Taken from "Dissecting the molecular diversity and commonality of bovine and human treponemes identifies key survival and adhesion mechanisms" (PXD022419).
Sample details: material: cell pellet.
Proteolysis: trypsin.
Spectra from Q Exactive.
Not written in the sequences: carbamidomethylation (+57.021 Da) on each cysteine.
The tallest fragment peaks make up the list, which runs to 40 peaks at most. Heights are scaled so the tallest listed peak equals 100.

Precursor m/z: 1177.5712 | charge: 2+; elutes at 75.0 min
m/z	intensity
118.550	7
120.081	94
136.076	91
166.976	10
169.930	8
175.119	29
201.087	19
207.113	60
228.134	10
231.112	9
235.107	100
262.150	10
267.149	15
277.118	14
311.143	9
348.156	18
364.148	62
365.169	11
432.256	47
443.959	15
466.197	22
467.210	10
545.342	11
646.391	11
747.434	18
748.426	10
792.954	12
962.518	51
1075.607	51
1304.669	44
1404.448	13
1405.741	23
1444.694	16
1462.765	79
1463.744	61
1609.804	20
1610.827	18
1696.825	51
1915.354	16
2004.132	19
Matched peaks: imm F at 120.081, imm Y at 136.076, y(1) at 175.119, internal-AE at 201.087, a(2) at 207.113, b(2) at 235.107, y(2) at 262.150, internal-EF at 277.118, internal-AEF at 348.156, b(3) at 364.148, y(4) at 432.256, y(5) at 545.342, y(6) at 646.391, y(7) at 747.434, y(9) at 962.518, y(10) at 1075.607, y(12) at 1304.669, y(13) at 1405.741, y(14) at 1462.765, y(15) at 1609.804, y(16) at 1696.825
Interpretation: YAEFFSFGTNDLSQTTLGLSR
Est. probability: 0.99
Runners-up: none in contention
Mods: none; Formula: C106H156N26O35; Calculated mass: 2353.1226 Da; Bonds covered: 15 of 20; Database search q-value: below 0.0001